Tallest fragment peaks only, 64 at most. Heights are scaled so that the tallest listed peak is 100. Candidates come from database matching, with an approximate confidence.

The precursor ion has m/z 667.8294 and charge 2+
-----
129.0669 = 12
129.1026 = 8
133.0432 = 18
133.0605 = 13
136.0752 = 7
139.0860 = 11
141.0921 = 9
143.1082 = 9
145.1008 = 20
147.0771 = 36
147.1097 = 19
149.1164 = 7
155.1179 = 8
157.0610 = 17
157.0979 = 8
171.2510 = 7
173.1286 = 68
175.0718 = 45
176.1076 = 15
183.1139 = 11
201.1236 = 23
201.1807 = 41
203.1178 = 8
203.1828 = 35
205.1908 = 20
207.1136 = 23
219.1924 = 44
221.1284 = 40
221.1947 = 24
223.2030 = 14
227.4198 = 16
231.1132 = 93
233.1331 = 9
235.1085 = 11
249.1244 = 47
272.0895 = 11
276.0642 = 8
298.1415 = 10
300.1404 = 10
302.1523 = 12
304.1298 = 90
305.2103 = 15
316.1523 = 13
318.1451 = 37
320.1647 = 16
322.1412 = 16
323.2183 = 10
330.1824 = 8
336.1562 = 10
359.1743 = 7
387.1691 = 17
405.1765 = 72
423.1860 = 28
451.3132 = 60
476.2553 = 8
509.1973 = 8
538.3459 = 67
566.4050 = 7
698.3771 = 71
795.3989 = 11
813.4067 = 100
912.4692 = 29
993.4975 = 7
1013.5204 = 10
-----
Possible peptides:
1) SSFTVDC(cam)SK(itraq8), almost certain, 99%
Mods: carbamidomethylation on C7 and an iTRAQ 8-plex tag on K9
Chemical formula: C49[13C]7H91N14[15N]O20S
Calculated monoisotopic mass: 1333.6491 Da
Bond coverage: 7 of 8
From protein: Filamin A (FLNA, A0A452E7C9)
Residues: 2576-2584
Protein's organism: Capra hircus
Matched peaks: 813.41: y4 | 231.11: int(FT-H2O) | 304.13: b3-H2O | 405.18: b4-H2O | 698.38: y3 | 173.13: int(TV-CO) | 538.35: y2 | 451.31: y1 | 249.12: int(FT) | 175.07: b2 | 221.13: int(FT-CO) | 318.15: int(SFT-H2O) | 147.08: a2 | 912.47: y5 | 423.19: b4 | 201.12: int(TV) | 207.11: int(SF-CO) | 133.04: immonium C(cam) | 157.06: b2-H2O | 322.14: b3 | 305.21: intact tag | 235.11: int(SF) | 795.40: y4-H2O | 183.11: int(TV-H2O) | 1013.52: y6 | 336.16: int(SFT) | 276.06: int(DC(cam))

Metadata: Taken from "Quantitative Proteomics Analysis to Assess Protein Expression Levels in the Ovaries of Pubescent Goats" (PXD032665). Taxon: Capra hircus. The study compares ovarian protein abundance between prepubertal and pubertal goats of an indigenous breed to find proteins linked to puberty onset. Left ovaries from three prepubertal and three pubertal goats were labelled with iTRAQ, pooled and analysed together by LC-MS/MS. The sample: strain: Anhui white goat; material: ovary; itraq mix: prepubertal and pubertal ovaries. Protein digestion was performed with trypsin. The spectra were recorded on Q Exactive HF.